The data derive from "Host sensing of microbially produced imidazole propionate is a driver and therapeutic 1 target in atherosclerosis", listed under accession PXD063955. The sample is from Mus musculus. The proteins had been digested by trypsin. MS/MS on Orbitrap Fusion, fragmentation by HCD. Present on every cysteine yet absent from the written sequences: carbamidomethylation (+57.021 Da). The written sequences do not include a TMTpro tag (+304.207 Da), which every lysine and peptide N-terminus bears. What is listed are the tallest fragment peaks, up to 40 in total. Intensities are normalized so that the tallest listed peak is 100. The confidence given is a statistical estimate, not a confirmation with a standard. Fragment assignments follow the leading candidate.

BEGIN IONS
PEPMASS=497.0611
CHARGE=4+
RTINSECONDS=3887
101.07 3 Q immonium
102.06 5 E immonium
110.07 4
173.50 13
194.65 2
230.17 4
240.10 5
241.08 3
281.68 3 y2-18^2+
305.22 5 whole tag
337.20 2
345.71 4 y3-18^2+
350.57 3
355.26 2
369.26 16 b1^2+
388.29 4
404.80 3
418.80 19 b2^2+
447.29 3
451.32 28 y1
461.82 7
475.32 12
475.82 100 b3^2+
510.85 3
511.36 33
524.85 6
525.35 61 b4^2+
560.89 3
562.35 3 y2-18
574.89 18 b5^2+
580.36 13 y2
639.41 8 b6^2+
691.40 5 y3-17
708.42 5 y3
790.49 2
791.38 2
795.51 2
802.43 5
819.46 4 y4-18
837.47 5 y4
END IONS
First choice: KVNVVEQEK (prob. 0.99)
Formula: C70[13C]21H156N16[15N]6O25
Matched intensity: 71%
Backbone bonds with an ion: 8 of 8
Neutral mass: 1984.215 Da
Order not fixed by the main ion series: none